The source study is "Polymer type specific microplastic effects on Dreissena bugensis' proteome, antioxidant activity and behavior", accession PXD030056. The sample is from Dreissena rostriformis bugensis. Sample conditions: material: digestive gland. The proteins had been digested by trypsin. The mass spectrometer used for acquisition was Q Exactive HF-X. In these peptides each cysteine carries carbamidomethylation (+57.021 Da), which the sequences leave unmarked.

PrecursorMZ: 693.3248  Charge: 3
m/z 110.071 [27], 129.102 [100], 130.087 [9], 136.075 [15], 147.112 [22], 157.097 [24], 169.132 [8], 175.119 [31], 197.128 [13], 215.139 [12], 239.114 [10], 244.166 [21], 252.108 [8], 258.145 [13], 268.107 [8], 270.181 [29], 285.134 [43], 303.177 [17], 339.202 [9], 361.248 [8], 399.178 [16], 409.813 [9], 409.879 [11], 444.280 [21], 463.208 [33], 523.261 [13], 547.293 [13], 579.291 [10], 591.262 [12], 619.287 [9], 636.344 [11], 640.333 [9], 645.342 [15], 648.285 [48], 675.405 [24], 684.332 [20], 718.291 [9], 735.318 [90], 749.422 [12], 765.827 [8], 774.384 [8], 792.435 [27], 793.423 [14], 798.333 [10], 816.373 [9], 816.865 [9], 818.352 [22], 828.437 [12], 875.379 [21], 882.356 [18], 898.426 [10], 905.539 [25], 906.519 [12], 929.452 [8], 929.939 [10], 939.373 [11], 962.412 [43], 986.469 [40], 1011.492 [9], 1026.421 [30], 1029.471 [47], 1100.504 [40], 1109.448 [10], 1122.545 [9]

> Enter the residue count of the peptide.
19 residues in total.

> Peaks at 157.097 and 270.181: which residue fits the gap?
The spacing comes out at 113.084. That corresponds to leucine or isoleucine (L/I), residue mass 113.084.

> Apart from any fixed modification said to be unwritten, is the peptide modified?
Yes, modified as follows: oxidation on M10 and oxidation on M13.

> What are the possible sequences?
{"GVIITHGNLM[Oxidation]SGM[Oxidation]SGQCQR": "very strong, 99%"}

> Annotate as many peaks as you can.
110.071 Imm-H
129.102 a2
157.097 b2
175.119 y1
197.128 internal IT-18
215.139 internal IT
239.114 internal TH
270.181 b3
303.177 y2
463.208 y3
591.262 y4
648.285 y5
718.291 y6-17
735.318 y6
792.435 b8
818.352 y7-64
875.379 y8-64
882.356 y7
939.373 y8
962.412 y9-64
1109.448 y10-64
Likely also present: FHNPEDYGHLR, charge 2, m/z 692.82; its peaks: b2 285.134, b3 399.178, y5 645.342, y8 986.469, y9 1100.504